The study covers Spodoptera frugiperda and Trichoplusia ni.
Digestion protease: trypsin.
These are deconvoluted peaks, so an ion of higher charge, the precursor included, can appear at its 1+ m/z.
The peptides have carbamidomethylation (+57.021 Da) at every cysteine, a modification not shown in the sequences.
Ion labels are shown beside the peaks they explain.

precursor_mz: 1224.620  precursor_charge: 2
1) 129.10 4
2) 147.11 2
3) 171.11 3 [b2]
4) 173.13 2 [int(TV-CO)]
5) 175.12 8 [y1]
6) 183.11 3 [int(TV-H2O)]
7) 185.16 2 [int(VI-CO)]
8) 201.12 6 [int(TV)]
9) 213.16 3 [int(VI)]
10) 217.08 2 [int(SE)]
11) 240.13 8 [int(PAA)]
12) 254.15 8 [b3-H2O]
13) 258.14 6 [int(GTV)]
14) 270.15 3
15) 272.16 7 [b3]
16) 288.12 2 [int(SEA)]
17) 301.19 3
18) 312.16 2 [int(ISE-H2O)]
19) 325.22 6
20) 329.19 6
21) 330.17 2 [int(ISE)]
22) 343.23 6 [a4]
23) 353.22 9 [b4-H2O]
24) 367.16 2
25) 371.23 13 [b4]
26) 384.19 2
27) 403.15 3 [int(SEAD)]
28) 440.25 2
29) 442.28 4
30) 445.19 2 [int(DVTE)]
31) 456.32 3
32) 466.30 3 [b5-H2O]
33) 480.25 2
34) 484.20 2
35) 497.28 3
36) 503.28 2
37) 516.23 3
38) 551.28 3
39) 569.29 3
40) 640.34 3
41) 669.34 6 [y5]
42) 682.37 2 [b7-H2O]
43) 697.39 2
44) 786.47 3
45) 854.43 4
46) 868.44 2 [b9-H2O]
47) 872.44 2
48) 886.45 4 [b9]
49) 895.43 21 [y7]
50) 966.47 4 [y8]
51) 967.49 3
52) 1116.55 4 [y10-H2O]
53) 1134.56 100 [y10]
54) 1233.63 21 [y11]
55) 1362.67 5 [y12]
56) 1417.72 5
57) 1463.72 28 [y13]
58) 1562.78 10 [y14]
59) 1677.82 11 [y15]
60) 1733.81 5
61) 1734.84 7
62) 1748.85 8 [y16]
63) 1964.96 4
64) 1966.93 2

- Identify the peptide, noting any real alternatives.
  IGTVISEADVTEVPAAPEMSYIR
Chance of being right: 99%
Close rivals: none in contention

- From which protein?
  Muscle-specific protein 300 kDa isoform X1 (LOC118265080, A0A9R0F4L3, Spodoptera frugiperda), residues 13719 to 13741 (other genes whose proteins hold it: 1).

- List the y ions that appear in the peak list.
  y1, y5, y7, y8, y10, y11, y12, y13, y14, y15 and y16.

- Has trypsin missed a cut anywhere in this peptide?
  Zero missed sites.